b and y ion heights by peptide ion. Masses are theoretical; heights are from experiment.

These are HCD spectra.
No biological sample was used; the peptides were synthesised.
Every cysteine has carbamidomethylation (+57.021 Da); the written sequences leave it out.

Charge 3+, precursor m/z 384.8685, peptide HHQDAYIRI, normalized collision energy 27
132.102	260	y1
138.066	50	b2^2+
202.095	100	b3^2+
259.609	999	b4^2+
275.125	400	b2
282.679	30	y4^2+
288.203	350	y2
295.128	100	b5^2+
401.287	629	y3
403.184	40	b3
518.211	220	b4
564.350	609	y4
589.248	170	b5
635.388	250	y5
750.414	90	y6

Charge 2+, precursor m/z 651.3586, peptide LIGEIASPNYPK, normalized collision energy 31
147.113	210	y1
227.175	350	b2
244.166	240	y2
284.197	150	b3
407.229	70	y3
413.239	240	b4
521.272	40	y4
618.325	340	y5
705.357	340	y6
776.394	599	y7
889.478	350	y8
1018.520	70	y9
1058.552	30	b10
1075.542	999	y10
1188.626	50	y11

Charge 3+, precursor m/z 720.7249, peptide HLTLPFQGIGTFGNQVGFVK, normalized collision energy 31
147.113	270	y1
197.128	20	y3^2+
246.181	240	y2
251.150	390	b2
281.671	390	b5^2+
352.198	150	b3
355.205	100	b6^2+
393.250	90	y3
419.235	200	b7^2+
447.745	659	b8^2+
450.271	490	y4
465.282	889	b4
498.269	90	y9^2+
504.287	70	b9^2+
532.798	50	b10^2+
548.793	20	y10^2+
549.340	230	y5
562.335	60	b5
583.322	20	b11^2+
633.846	40	y12^2+
677.398	90	y6
709.403	470	b6
791.441	180	y7
806.418	50	b15^2+
837.462	220	b7
848.462	809	y8
894.483	999	b8
995.531	360	y9
1007.567	180	b9
1064.589	70	b10
1096.579	170	y10
1153.600	669	y11
1165.636	40	b11
1266.684	30	y12
1323.706	110	y13

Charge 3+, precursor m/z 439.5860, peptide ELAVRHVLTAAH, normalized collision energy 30
156.077	999	y1
227.114	250	y2
243.134	60	b2
298.151	120	y3
306.179	10	y6^2+
353.703	50	b6^2+
374.709	20	y7^2+
399.199	310	y4
403.238	50	b7^2+
452.759	80	y8^2+
459.780	20	b8^2+
502.293	140	y9^2+
510.303	30	b9^2+
512.283	290	y5
537.812	529	y10^2+
545.822	20	b10^2+
569.341	40	b5
581.341	20	b11^2+
594.354	90	y11^2+
611.351	50	y6
706.399	120	b6
748.410	20	y7
805.468	20	b7

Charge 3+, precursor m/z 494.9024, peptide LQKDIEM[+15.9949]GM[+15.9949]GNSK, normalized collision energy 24
147.113	22	y1
234.145	33	y2
242.150	206	b2
305.137	33	y6^2+
364.203	65	b6^2+
378.654	141	y7^2+
405.209	98	y4
437.721	65	b7^2+
443.176	33	y8^2+
466.231	22	b8^2+
485.272	43	b4
499.718	11	y9^2+
552.245	43	y5
598.356	43	b5
609.266	271	y6
621.279	999	y11^2+
668.797	22	b12^2+
685.308	521	y12^2+
727.398	76	b6
756.302	109	y7
885.344	22	y8
1113.455	22	y10

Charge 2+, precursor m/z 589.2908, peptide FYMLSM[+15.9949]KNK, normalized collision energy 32
147.113	300	y1
261.156	120	y2
311.139	999	b2
368.705	50	y6^2+
389.251	130	y3
434.225	240	y7^2+
442.180	170	b3
515.757	260	y8^2+
536.286	90	y4
555.264	20	b4
623.318	460	y5
736.402	470	y6
867.443	729	y7
1030.506	100	y8

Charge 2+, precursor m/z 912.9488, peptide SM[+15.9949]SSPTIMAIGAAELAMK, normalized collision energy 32
147.113	160	y1
235.075	999	b2
278.153	150	y2
322.107	210	b3
349.190	180	y3
409.139	160	b4
462.274	240	y4
591.317	170	y5
662.354	290	y6
708.883	80	y14^2+
733.391	130	y7
790.413	699	y8
903.497	390	y9
974.534	559	y10
1105.574	769	y11
1218.658	210	y12
1319.706	120	y13
1416.759	779	y14
1503.791	90	y15
1590.823	120	y16

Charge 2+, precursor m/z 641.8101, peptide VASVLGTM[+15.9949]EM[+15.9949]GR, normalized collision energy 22
171.113	110	b2
232.140	50	y2
258.145	120	b3
357.213	180	b4
379.176	30	y3
463.707	160	y8^2+
470.297	290	b5
508.218	60	y4
513.241	90	y9^2+
527.319	40	b6
556.757	300	y10^2+
592.276	60	y11^2+
628.366	10	b7
655.254	80	y5
756.302	150	y6
775.402	10	b8
813.323	999	y7
926.407	480	y8
1025.475	40	y9
1051.480	10	b10
1112.507	90	y10
1183.545	10	y11

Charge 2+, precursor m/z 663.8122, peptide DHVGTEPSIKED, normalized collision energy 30
253.093	999	b2
263.087	50	y2
352.162	450	b3
391.182	330	y3
409.183	50	b4
504.266	50	y4
510.231	40	b5
597.293	140	b11^2+
606.299	60	y11^2+
639.273	240	b6
688.351	210	y6
817.394	50	y7
823.358	100	b8
918.441	170	y8
936.442	170	b9
975.463	270	y9
1064.537	50	b10
1074.531	210	y10

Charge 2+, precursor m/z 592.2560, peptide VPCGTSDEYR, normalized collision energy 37
175.119	130	y1
197.128	100	b2
338.182	310	y2
357.159	50	b3
467.225	220	y3
494.195	90	y8^2+
542.722	519	y9^2+
582.252	70	y4
669.284	180	y5
770.332	150	y6
827.353	839	y7
987.384	999	y8
1084.436	120	y9

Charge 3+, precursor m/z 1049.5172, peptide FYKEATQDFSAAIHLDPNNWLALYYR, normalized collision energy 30
175.119	128	y1
311.139	100	b2
338.182	43	y2
439.234	100	b3
501.246	114	y3
568.277	300	b4
614.330	43	y4
639.314	114	b5
685.367	143	y5
740.361	29	b6
798.451	114	y6
805.386	43	b14^2+
837.923	228	y13^2+
868.420	43	b7
919.441	171	b16^2+
1082.552	100	y18^2+
1212.616	43	y9
1254.619	171	y21^2+
1290.138	185	y22^2+
1309.669	999	y10
1354.659	171	y23^2+
1359.622	43	b12
1418.706	57	y24^2+
1424.696	342	y11
1472.706	86	b13
1537.780	214	y12
1674.839	128	y13